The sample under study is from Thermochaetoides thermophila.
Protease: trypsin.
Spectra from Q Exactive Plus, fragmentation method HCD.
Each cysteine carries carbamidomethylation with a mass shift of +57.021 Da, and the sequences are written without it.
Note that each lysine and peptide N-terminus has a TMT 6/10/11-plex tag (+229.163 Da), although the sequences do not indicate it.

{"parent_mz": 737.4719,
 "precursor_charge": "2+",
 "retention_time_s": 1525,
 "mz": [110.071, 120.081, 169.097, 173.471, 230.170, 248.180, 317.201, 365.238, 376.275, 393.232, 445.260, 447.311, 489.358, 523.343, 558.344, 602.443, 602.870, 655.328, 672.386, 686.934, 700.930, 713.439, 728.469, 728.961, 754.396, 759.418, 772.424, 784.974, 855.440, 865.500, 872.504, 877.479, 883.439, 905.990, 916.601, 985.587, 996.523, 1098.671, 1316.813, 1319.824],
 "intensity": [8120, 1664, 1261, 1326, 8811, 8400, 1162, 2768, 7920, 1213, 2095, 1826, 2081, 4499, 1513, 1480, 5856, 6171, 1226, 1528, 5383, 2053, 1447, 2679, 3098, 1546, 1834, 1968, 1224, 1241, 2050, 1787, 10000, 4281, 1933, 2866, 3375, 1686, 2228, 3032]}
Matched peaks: y1 at 376.275; y2 at 489.358; y3 at 602.443; y6 at 916.601; b1 at 317.201; b2 at 445.260; b3 at 558.344; b4 at 672.386; b5 at 759.418; b6 at 872.504; b7 at 985.587; b8 at 1098.671; p-H2O^2 at 728.469; p-NH3^2 at 728.961; tag ion at 230.170
Best match: SQINSLLIK (confidence 99%)
Modified residues: only the fixed ones | Matched intensity: 32% | Backbone bonds with an ion: 8 of 8 | Taxon: Chaetomium thermophilum